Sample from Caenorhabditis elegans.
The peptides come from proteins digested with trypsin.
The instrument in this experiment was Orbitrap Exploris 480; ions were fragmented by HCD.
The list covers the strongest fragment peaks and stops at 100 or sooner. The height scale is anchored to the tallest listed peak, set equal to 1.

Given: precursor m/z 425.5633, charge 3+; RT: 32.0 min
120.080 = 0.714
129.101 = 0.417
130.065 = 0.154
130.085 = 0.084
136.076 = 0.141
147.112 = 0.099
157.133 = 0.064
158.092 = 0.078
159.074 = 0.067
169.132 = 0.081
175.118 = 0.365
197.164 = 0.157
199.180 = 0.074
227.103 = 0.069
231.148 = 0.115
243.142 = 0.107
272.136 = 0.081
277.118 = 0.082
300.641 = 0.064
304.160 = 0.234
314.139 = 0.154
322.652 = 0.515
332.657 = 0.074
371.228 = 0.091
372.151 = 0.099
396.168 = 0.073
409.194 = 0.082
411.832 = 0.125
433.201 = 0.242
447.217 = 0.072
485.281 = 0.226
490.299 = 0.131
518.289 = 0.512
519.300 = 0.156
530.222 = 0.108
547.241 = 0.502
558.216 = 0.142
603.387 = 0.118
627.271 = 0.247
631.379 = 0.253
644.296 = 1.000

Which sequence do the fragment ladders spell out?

With m/z 425.5633 and charge 3+, the precursor has a neutral mass of 1273.668 Da.

The y series goes from the C-terminus, and its starting value is water plus a proton (19.018):
y1 175.118: +156.100 = R
y2 304.160: +129.042 = E
y3 433.201: +129.041 = E
y4 547.241: +114.040 = N
y5 644.296: +97.055 = P
What remains between the final y ion and the whole peptide (MH+)? 630.38 = a stretch of undetermined residues

b ions in order from the N-terminus, measured from a proton (1.007):
b? 371.228: +370.221 = a stretch of undetermined residues
b? 518.289: +147.061 = F
b? 631.379: +113.090 = L/I

From these steps alone: (370.221 Da)FLPNEER. L = Leu or Ile.

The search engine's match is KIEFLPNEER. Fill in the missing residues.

- KIE: calculated 370.222, observed 370.221
Calculated mass 1273.667 Da; observed 1273.668 Da.

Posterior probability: 0.99
Peaks accounted for: imm F (120.080) | y1-NH3 (158.092) | y1 (175.118) | internal-EF (277.118) | y2 (304.160) | y5-NH3²⁺ (314.139) | y5²⁺ (322.652) | b3 (371.228) | y3 (433.201) | a4 (490.299) | b4 (518.289) | y4-NH3 (530.222) | y4 (547.241) | a5 (603.387) | y5-NH3 (627.271) | b5 (631.379) | y5 (644.296)